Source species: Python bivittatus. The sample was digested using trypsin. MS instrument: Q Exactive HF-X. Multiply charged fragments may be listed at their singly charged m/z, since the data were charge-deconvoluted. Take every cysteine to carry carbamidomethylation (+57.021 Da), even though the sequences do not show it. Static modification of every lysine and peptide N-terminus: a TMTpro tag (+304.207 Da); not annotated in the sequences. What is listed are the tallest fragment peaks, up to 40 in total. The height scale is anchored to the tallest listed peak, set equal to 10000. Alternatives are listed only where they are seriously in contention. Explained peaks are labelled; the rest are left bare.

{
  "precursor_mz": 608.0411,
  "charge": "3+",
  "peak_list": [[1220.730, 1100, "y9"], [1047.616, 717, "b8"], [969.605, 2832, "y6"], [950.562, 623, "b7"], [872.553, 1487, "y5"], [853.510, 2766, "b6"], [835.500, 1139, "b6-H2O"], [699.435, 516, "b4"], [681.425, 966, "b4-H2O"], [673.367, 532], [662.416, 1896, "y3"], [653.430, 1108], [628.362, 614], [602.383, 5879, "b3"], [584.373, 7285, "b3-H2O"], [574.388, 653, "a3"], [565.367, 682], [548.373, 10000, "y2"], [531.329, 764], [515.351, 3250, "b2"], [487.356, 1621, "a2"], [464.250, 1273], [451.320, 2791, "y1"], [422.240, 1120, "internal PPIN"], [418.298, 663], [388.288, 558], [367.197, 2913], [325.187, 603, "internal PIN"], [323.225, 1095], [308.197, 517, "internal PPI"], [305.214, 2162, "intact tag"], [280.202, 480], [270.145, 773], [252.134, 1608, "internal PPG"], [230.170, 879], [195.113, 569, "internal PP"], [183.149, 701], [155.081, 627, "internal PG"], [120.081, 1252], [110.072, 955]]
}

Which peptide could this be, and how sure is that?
{"PISPPGPPINPK": 0.98}

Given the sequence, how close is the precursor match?
We calculate m/z 608.0409, so the error is +0.3 ppm.